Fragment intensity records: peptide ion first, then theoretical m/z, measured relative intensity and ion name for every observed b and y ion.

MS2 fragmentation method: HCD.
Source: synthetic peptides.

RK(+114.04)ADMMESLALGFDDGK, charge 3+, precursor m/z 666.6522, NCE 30
147.113(110) y1+
204.134(160) y2+
319.161(150) y3+
376.185(40) y7++
424.199(70) b6++
434.188(150) y4+
488.721(130) b7++
532.237(230) b8++
581.257(150) y5+
585.310(130) b4+
588.779(140) b9++
624.297(90) b10++
638.278(1000) y6+
716.351(210) b5+
751.362(730) y7+
822.399(820) y8+
847.391(200) b6+
935.483(180) y9+
976.434(170) b7+
1022.515(190) y10+
1063.466(170) b8+
1151.558(60) y11+
1247.587(100) b10+

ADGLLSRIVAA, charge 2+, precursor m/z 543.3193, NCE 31
161.092(440) y2+
187.071(210) b2+
244.093(440) b3+
260.160(40) y3+
357.177(120) b4+
357.201(110) b7++
365.235(20) y7++
413.743(50) b8++
463.277(30) b9++
470.261(30) b5+
529.346(80) y5+
616.378(620) y6+
713.394(190) b7+
729.462(1000) y7+
826.478(270) b8+
842.546(60) y8+
899.567(250) y9+
925.547(350) b9+
996.584(60) b10+

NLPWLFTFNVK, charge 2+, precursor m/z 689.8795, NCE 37
147.113(190) y1+
228.134(200) b2+
246.181(150) y2+
325.187(200) b3+
360.224(300) y3+
507.293(410) y4+
576.316(110) y9++
608.340(500) y5+
755.409(910) y6+
868.493(1000) y7+
1054.572(500) y8+
1151.625(370) y9+

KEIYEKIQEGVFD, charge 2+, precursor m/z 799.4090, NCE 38
134.045(36) y1+
258.145(473) b2+
281.113(1000) y2+
371.229(491) b3+
452.761(18) b7++
516.790(36) b8++
534.292(364) b4+
581.311(18) b9++
609.822(73) b10++
663.335(400) b5+
694.304(36) y6+
791.430(291) b6+
904.514(164) b7+
935.483(36) y8+
1032.572(109) b8+
1064.526(18) y9+
1161.615(55) b9+
1218.636(73) b10+
1227.589(55) y10+
1317.705(36) b11+

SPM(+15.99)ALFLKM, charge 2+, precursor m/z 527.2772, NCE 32
150.058(690) y1+
185.092(210) b2+
278.153(780) y2+
332.127(90) b3+
391.237(190) y3+
403.165(330) b4+
435.235(70) y7++
452.752(20) b8++
483.761(1000) y8++
516.249(370) b5+
538.306(280) y4+
651.390(220) y5+
663.317(480) b6+
722.427(410) y6+
776.401(260) b7+
869.462(360) y7+
904.496(20) b8+
966.515(30) y8+

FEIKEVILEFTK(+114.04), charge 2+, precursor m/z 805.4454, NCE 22
261.156(820) y1+
277.118(180) b2+
362.203(850) y2+
390.202(120) b3+
509.272(1000) y3+
518.297(60) b4+
638.314(750) y4+
647.340(110) b5+
667.390(390) y10++
746.408(470) b6+
751.398(780) y5+
859.492(750) b7+
864.483(370) y6+
963.551(80) y7+
972.576(880) b8+
1092.594(170) y8+
1101.619(940) b9+
1220.688(180) y9+
1248.688(650) b10+
1333.773(70) y10+
1349.735(600) b11+

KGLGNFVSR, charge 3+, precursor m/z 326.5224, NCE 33
175.119(530) y1+
186.124(30) b2+
262.151(1000) y2+
299.208(120) b3+
356.229(150) b4+
361.219(370) y3+
470.272(110) b5+
508.288(50) y4+
617.341(40) b6+

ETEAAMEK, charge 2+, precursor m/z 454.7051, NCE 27
147.113(370) y1+
231.098(60) b2+
276.155(330) y2+
390.184(80) y7++
407.196(650) y3+
478.233(900) y4+
549.270(1000) y5+
678.313(600) y6+